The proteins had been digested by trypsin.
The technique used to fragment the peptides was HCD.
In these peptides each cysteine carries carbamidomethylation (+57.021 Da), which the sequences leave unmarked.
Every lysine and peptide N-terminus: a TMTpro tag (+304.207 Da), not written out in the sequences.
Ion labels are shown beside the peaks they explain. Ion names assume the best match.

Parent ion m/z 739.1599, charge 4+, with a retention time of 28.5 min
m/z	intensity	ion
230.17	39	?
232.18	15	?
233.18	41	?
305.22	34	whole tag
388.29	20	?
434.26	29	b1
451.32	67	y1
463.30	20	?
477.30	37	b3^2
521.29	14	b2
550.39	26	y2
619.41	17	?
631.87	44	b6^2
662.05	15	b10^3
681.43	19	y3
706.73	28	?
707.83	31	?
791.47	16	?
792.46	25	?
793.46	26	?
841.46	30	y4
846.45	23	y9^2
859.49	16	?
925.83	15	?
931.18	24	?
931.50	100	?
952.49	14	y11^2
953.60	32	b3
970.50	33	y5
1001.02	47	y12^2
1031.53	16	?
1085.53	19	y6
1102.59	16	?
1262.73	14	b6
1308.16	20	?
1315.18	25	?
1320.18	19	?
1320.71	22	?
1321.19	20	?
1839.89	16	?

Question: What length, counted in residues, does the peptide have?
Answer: Residue count: 15.

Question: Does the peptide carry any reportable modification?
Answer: The answer is no.

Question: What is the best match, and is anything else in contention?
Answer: ESKPPDSSKDECMVK 0.99

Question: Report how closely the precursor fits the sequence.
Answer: theoretical_mz=739.1583; error=+2.1 ppm.

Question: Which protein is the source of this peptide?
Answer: Serotransferrin (TF, Q29443, Bos taurus), residues 351 to 365.

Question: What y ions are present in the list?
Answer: y1, y2, y3, y4, y5, y6, y9, y11 and y12.